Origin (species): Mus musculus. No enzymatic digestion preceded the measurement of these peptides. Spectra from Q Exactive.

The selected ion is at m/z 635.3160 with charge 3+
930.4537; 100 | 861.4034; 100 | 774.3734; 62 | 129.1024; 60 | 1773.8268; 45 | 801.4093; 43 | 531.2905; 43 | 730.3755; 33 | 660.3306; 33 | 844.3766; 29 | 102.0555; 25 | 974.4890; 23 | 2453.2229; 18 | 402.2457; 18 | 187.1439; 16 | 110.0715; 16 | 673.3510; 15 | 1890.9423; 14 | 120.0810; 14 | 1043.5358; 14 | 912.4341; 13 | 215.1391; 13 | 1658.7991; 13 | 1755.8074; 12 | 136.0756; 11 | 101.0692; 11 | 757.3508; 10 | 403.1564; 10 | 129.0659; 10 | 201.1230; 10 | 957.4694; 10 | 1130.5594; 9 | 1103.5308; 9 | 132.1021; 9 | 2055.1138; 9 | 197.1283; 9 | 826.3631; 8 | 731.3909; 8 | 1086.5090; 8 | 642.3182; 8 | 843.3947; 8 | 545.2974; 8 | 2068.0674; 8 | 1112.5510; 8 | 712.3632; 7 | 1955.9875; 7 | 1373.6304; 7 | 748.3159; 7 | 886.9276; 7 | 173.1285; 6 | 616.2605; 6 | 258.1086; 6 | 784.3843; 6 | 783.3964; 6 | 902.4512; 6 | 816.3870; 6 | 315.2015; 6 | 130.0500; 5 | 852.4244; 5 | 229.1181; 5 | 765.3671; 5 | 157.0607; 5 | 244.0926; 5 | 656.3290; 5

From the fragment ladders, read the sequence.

The neutral mass of the precursor (m/z 635.3160, 3+) is 1902.926 Da.

Here is the y series, read from the C-terminus and starting from water plus a proton (19.018):
y1 132.1021: +113.0843 = L/I
y3 402.2457: +270.1436 = perhaps N + R (order unknown)
y4 531.2905: +129.0448 = E
y5 660.3306: +129.0401 = E
y6 774.3734: +114.0428 = N
y7 861.4034: +87.0300 = S
y8 974.4890: +113.0856 = L/I
y9 1103.5308: +129.0418 = E
How far from the last y ion to MH+? 800.40 = a stretch that the mass alone does not identify

The b series is read from the N-terminus and starts from a proton (1.007):
b(n) 315.2015: +314.1942 = perhaps K + W (order unknown)
b(n) 545.2974: +230.0959 = perhaps E + T, or M + V (order unknown)
b(n) 673.3510: +128.0536 = Q
b(n) 730.3755: +57.0245 = G
b(n) 801.4093: +71.0338 = A
b(n) 930.4537: +129.0444 = E
b(n) 1043.5358: +113.0821 = L/I
b(n) 1130.5594: +87.0236 = S
b(n) 1658.7991: +528.2397 = a stretch that the mass alone does not identify
The last b ion falls 227.12 short of MH+ minus water, which corresponds to perhaps A + R, or L/I + N, or Q + V (order unknown)

Between the cleavages of b 1658.7991 and y 402.2457, by the precursor mass: 156.10 = R
Between the cleavages of b 1658.7991 and y 132.1021, by the precursor mass: 114.04 = N

Result: <gap 314.1942><gap 230.0959>QGAELSNEERNL, incomplete where a mass is shown. L is written for L/I.

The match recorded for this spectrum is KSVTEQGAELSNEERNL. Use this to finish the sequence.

KSV weighs 314.195, for the gap of 314.1942.
TE weighs 230.090, for the gap of 230.0959.
Whole peptide: calculated 1902.928 Da, measured 1902.926.

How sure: 0.99
Interpreted peaks: 102.06 = immonium E, 129.07 = int(GA), 132.10 = y1, 173.13 = int(VT-CO), 201.12 = int(VT), 229.12 = y2-NH3, 244.09 = int(NE), 258.11 = int(EQ), 315.20 = b3, 402.25 = y3, 531.29 = y4, 545.30 = b5, 642.32 = y5-H2O, 656.33 = b6-NH3, 660.33 = y5, 673.35 = b6, 712.36 = b7-H2O, 730.38 = b7, 757.35 = y6-NH3, 774.37 = y6, 783.40 = b8-H2O, 784.38 = b8-NH3, 801.41 = b8, 843.39 = y7-H2O, 844.38 = y7-NH3, 861.40 = y7, 886.93 = b16++, 902.45 = a9, 912.43 = b9-H2O, 930.45 = b9, 957.47 = y8-NH3, 974.49 = y8, 1043.54 = b10, 1086.51 = y9-NH3, 1103.53 = y9, 1112.55 = b11-H2O, 1130.56 = b11, 1658.80 = b15, 1755.81 = b16-NH3